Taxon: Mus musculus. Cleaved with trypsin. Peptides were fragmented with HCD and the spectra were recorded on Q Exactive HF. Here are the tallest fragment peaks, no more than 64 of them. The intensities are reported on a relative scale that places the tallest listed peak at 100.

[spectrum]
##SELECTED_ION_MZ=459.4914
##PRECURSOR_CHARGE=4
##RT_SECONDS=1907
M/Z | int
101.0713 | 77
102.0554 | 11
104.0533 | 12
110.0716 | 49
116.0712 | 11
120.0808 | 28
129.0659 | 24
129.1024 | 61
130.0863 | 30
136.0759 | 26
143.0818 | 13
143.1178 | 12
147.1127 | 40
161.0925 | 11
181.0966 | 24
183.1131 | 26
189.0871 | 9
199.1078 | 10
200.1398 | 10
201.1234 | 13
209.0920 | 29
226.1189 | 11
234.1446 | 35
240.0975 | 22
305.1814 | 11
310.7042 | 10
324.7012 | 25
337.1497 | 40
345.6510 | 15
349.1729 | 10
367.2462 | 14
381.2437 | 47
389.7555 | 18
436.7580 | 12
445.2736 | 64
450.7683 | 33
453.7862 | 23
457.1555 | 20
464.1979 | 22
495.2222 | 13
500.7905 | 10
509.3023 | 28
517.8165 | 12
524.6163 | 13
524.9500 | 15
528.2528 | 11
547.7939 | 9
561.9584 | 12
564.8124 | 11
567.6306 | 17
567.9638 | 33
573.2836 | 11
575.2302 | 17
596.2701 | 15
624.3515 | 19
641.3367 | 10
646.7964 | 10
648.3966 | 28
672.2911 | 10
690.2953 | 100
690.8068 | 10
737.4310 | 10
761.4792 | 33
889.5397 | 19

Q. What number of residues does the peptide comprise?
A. It has 16 residues.

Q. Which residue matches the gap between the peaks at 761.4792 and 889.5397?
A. The residue matching the gap of 128.0605 is glutamine (Q), residue mass 128.0586.

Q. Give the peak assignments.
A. 147.1127 (y1 +K), 234.1446 (y2 +S), 349.1729 (y3 +D), 464.1979 (y4 +D), 690.2953 (y6 +PE), 345.6510 (y6++), 648.3966 (b6), 324.7012 (b6++), 761.4792 (b7 +L), 381.2437 (b7++), 889.5397 (b8 +Q), 445.2736 (b8++), 509.3023 (b9++ +Q), 129.1024 (y1-H2O), 130.0863 (y1-NH3), 575.2302 (y5-H2O), 672.2911 (y6-H2O), 436.7580 (b8-NH3++), 500.7905 (b9-NH3++), 564.8124 (b10-NH3++), 143.1178 (a2), 226.1189 (int(QP)), 457.1555 (int(PEDD)), 101.0713 (Q immonium), 102.0554 (E immonium), 110.0716 (H immonium)

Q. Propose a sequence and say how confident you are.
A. GLHRALLQQQPEDDSK (0.99)
Looks chimeric with: DRQQLLAYRSK, charge 3, m/z 459.92; its peaks: 528.2528 (b4), 624.3515 (y5), 641.3367 (b5), 737.4310 (y6)